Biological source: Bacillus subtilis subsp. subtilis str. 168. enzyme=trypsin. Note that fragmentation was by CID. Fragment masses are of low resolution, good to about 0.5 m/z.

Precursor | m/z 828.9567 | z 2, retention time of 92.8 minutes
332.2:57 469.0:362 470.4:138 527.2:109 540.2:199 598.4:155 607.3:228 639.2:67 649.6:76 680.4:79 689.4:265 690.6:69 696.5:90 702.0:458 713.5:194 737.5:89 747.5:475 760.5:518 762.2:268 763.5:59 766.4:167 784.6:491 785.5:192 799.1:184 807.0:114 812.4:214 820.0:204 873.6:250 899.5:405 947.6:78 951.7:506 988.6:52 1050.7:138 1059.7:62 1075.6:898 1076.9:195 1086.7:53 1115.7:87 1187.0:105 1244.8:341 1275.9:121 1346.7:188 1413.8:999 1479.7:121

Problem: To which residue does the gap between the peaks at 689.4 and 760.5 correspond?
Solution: Taking the difference yields 71.1, in agreement with alanine (A), residue mass 71.0.

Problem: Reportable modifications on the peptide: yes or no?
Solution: Yes. Present: oxidation on M12.

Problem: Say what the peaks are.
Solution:
- y7, 689.4
- y7 M+1, 690.6
- y8, 760.5
- b8-H2O, 766.4
- b8, 784.6
- b8 M+1, 785.5
- precursor-H2O^2, 820.0
- y9, 873.6
- y10, 988.6
- y11, 1075.6
- b15, 1413.8

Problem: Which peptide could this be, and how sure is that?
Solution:
#1 ALAVNISDIAAM(+15.99)GGIPK	0.99

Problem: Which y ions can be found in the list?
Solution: y7, y8, y9, y10 and y11.

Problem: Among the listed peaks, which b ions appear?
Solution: b8 and b15.

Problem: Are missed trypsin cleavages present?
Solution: No, none.

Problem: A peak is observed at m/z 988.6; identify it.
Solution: The ion y10 gives the peak at m/z 988.6; it corresponds to the last 10 residues (DIAAMGGIPK), charge 1+.